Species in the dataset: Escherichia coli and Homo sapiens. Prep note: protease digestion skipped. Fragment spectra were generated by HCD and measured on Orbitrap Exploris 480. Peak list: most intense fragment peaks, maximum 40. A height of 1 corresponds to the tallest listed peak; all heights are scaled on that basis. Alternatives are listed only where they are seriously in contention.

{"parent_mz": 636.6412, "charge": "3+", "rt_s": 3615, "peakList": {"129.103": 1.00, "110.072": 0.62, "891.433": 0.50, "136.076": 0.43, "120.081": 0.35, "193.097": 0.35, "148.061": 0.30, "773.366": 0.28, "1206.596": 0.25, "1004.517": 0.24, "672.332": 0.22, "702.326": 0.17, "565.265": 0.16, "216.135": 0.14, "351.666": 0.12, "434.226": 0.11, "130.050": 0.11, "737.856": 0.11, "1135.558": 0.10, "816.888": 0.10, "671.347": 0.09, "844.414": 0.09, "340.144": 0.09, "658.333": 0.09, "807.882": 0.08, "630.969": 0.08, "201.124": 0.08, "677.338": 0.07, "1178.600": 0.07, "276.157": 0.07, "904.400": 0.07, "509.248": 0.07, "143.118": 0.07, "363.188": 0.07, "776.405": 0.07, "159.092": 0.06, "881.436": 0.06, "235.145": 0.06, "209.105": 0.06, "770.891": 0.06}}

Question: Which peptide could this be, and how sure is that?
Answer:
- GYSNRVVDLMAHMASKE (99%)

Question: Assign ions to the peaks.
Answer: 148.061 y1, 276.157 y2, 363.188 y3, 434.226 y4, 565.265 y5, 702.326 y6, 351.666 y6²⁺, 773.366 y7, 904.400 y8, 509.248 y9²⁺, 844.414 y15²⁺, 677.338 b6, 776.405 b7, 891.433 b8, 1004.517 b9, 1135.558 b10, 1206.596 b11, 672.332 b12²⁺, 737.856 b13²⁺, 816.888 b15²⁺, 130.050 y1-H2O, 209.105 y4-NH3²⁺, 807.882 b15-H2O²⁺, 193.097 a2, 1178.600 a11, 630.969 precursor-NH3³⁺, 216.135 internal SK, 340.144 internal MAH, 110.072 immonium H, 136.076 immonium Y

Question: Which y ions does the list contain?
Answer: y1, y2, y3, y4, y5, y6, y7, y8, y9 and y15.

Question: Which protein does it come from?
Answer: Glyceraldehyde-3-phosphate dehydrogenase (GAPDH, P04406, Homo sapiens), residues 319 to 335.

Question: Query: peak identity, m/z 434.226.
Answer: The signal at m/z 434.226 is annotated y4: the last 4 residues (ASKE), charge 1+.